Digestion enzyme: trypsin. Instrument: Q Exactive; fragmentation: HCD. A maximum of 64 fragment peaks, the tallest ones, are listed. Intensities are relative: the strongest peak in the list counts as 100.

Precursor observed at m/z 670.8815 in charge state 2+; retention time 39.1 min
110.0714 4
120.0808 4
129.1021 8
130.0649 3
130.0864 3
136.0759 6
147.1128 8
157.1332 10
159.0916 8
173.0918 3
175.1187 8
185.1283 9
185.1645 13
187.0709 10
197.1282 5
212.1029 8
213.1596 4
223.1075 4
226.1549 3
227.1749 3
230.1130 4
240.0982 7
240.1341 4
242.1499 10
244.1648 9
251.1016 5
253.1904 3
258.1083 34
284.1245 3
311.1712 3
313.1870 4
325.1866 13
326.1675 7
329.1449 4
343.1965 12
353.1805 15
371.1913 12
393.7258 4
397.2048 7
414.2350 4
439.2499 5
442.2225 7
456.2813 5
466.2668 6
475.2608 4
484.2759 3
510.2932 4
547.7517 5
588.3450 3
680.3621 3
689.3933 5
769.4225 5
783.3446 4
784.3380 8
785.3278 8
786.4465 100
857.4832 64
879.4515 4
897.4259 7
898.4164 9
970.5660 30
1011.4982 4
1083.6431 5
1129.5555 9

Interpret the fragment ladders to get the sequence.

The neutral mass of the precursor (m/z 670.8815, 2+) is 1339.748 Da.

Reading the y ions from the C-terminus, with water plus a proton (19.018) as the start:
y1 175.1187: +156.1009 = R
y 475.2608: +300.1421 = tentatively H + Y, or N + W, order unknown
y 588.3450: +113.0842 = L/I
y 689.3933: +101.0483 = T
y 786.4465: +97.0532 = P
y 857.4832: +71.0367 = A
y 970.5660: +113.0828 = L/I
y 1083.6431: +113.0771 = L/I
Gap from the last y ion to MH+: 257.11 = tentatively A + W, or E + Q, order unknown

b series, N-terminal end first, starting from the mass of a proton (1.007):
b 187.0709: +186.0636 = tentatively W, or A + D, or E + G, order unknown
b 258.1083: +71.0374 = A
b 371.1913: +113.0830 = L/I
b 484.2759: +113.0846 = L/I

What the steps support is <gap 186.0636>ALLAPTL<gap 300.1421>R; they leave the rest open. Each L may be isoleucine.

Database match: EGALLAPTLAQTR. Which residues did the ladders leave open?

EG weighs 186.064, for the gap of 186.0636.
AQT weighs 300.143, for the gap of 300.1421.
The whole peptide comes to 1339.746 Da, against 1339.748 measured.

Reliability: 99%
Marked peaks:
157.1332 → internal AL-CO
175.1187 → y1
185.1283 → internal AL
187.0709 → b2
227.1749 → internal LL
230.1130 → a3
240.0982 → b3-H2O
242.1499 → internal GAL
258.1083 → b3
313.1870 → internal LAQ
343.1965 → a4
353.1805 → b4-H2O
371.1913 → b4
393.7258 → y7++
414.2350 → internal TLAQ
456.2813 → a5
466.2668 → b5-H2O
475.2608 → y4
484.2759 → b5
588.3450 → y5
689.3933 → y6
769.4225 → y7-NH3
786.4465 → y7
857.4832 → y8
970.5660 → y9
1083.6431 → y10